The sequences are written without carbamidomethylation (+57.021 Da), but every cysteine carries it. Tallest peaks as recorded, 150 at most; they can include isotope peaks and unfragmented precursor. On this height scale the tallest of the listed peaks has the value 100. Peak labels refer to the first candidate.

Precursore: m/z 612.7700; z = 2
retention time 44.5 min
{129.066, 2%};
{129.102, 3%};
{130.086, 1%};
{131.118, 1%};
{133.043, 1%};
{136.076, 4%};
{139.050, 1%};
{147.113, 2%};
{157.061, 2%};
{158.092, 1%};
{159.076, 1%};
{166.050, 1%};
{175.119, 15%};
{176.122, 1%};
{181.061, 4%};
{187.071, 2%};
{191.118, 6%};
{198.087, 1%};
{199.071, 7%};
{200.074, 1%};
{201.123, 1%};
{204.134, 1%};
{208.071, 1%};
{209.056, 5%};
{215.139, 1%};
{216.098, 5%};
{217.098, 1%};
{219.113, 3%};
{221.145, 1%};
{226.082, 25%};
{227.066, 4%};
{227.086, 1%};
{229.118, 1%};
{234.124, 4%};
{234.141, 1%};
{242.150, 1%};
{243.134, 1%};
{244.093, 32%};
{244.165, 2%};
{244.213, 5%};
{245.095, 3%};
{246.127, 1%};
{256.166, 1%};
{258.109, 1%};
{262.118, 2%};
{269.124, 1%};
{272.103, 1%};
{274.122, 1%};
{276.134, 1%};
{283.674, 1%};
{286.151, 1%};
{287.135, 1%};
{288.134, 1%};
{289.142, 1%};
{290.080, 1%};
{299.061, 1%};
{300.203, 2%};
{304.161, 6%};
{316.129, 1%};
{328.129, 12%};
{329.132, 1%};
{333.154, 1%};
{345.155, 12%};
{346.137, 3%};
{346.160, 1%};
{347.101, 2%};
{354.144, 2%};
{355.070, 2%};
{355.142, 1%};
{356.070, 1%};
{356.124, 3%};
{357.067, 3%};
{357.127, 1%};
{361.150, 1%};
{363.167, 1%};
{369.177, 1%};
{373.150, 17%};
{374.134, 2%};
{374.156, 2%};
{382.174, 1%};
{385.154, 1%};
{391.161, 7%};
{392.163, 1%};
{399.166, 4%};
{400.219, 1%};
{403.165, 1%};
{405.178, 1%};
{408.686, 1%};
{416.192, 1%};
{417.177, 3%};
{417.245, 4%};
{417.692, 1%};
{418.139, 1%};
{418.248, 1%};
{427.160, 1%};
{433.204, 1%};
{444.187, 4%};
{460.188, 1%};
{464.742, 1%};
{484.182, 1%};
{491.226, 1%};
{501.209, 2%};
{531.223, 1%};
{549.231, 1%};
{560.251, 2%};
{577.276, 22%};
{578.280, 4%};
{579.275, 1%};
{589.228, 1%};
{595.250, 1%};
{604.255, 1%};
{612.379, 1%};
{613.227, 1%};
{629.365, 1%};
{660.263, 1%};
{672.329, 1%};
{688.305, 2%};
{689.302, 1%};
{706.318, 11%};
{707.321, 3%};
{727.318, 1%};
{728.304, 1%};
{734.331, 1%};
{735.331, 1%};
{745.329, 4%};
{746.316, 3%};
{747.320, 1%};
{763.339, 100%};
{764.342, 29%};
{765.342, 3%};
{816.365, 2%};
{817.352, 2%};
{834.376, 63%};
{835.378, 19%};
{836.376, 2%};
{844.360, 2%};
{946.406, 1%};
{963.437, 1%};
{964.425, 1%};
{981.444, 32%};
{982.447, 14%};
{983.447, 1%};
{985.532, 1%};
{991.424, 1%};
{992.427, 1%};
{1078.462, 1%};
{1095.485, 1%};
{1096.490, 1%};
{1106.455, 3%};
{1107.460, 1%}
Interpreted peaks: 129.07 [internal-AG]; 133.04 [immonium C(cam)]; 158.09 [y1-NH3]; 159.08 [internal-GE-CO]; 175.12 [y1]; 176.12 [y1 M+1]; 187.07 [internal-GE]; 191.12 [internal-FA-CO]; 215.14 [internal-LE-CO]; 216.10 [a2]; 219.11 [internal-FA]; 226.08 [b2-H2O]; 227.07 [b2-NH3]; 227.09 [b2-H2O M+1]; 234.12 [internal-NF-CO]; 243.13 [internal-LE]; 244.09 [b2]; 245.10 [b2 M+1]; 246.13 [internal-CL-CO]; 258.11 [internal-AGE]; 262.12 [internal-NF]; 274.12 [internal-CL]; 276.13 [internal-FAG]; 286.15 [y2-H2O]; 287.14 [y2-NH3]; 290.08 [internal-EC]; 304.16 [y2]; 333.15 [internal-NFA]; 347.10 [internal-GEC]; 363.17 [a3]; 373.15 [b3-H2O]; 374.13 [b3-NH3]; 374.16 [b3-H2O M+1]; 382.17 [y6²⁺]; 385.15 [internal-ECL-H2O]; 391.16 [b3]; 392.16 [b3 M+1]; 400.22 [y3-NH3]; 403.17 [internal-ECL]; 405.18 [internal-FAGE]; 408.69 [y7-H2O²⁺]; 417.25 [y3]; 417.69 [y7²⁺]; 418.14 [internal-AGEC]; 418.25 [y3 M+1]; 444.19 [b4-H2O]; 460.19 [internal-GECL]; 491.23 [y8²⁺]; 501.21 [b5-H2O]; 560.25 [y4-NH3]; 577.28 [y4]; 578.28 [y4 M+1]; 604.26 [parent-NH3²⁺]; 688.31 [y5-H2O]; 689.30 [y5-H2O M+1]; 706.32 [y5]; 707.32 [y5 M+1]; 745.33 [y6-H2O]; 746.32 [y6-NH3]; 747.32 [y6-NH3 M+1]; 763.34 [y6]; 764.34 [y6 M+1]; 765.34 [y6 M+2]; 816.37 [y7-H2O]; 817.35 [y7-NH3]; 834.38 [y7]; 835.38 [y7 M+1]; 836.38 [y7 M+2]; 963.44 [y8-H2O]; 964.43 [y8-NH3]; 981.44 [y8]; 982.45 [y8 M+1]; 983.45 [y8 M+2]; 1078.46 [y9-NH3]; 1095.49 [y9]; 1096.49 [y9 M+1]
Rank 1: ENFAGECLER (prob. 99%)
Calculated monoisotopic mass: 1223.5241 Da
Intensity explained: 80%
Cleavages seen: 9 of 9
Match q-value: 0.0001
Protein's organism: Entamoeba histolytica
Measured neutral mass: 1223.525 Da

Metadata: Species sampled: Entamoeba histolytica HM-1:IMSS. The enzyme used for digestion was trypsin. MS instrument: Orbitrap Fusion Lumos.